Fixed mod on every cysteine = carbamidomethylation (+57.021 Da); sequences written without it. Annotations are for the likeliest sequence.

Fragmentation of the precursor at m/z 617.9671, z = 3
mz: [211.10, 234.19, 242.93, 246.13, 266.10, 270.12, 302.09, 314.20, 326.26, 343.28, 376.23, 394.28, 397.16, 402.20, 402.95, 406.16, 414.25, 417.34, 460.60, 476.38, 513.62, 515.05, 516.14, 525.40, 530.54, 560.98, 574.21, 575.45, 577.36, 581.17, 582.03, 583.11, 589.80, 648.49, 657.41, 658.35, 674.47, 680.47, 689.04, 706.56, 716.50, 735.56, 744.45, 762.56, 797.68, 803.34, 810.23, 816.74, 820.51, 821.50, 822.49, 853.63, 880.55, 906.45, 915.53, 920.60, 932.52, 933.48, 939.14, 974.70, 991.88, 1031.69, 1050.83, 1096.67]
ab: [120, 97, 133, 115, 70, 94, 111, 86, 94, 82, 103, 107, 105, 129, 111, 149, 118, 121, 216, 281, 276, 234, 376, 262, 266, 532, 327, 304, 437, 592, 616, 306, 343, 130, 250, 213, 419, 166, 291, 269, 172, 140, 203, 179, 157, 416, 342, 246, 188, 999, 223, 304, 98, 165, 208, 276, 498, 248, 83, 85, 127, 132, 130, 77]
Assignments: 234.19 [y2 +SK]; 476.38 [y4 +EL]; 577.36 [y5 +T]; 706.56 [y6 +E]; 821.50 [y7 +D]; 920.60 [y8 +V]; 525.40 [y9(2+) +E]; 589.80 [y10(2+) +E]; 674.47 [b6]; 803.34 [b7 +E]; 932.52 [b8 +E]; 1031.69 [b9 +V]; 516.14 [b9(2+)]; 574.21 [b10(2+) +D]; 689.04 [b12(2+) +ET]; 810.23 [b14(2+) +EL]; 853.63 [b15(2+) +S]; 657.41 [b6-17]; 744.45 [b13-18(2+)]; 822.49 [y7+i]; 933.48 [b8+i]
Leading candidate: LENFGIEEVDETELSK [0.99]
PTMs: none
Calculated mass: 1850.8786 Da
Precursor error: +0.5 ppm
Matched intensity: 47%
Bonds covered: 9 of 15
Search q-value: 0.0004
Observed mass: 1850.879 Da
Stretches of unproven order: L1-I6, E13-L14

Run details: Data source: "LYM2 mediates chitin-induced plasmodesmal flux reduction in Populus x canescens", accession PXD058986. The sample was prepared from Populus tremula x Populus alba. The study asks whether poplar LYM2 paralogs and PcLYM2-2 splice variants are made as proteins and bind chitin. Leaf protein extracts of soil-grown grey poplar were enriched on chitin magnetic beads, and the pull-downs were separated by SDS-PAGE, digested in-gel and analysed by LC-MS/MS; there is no control group. Recorded for this sample: strain: INRA 717-1B4; material: leaf; extract: chitin bead affinity pull-down, SDS-PAGE gel slice in-gel tryptic digest. The peptides result from digestion with trypsin. MS/MS acquired on LTQ Orbitrap Velos. Fragment masses are of low resolution, good to about 0.5 m/z.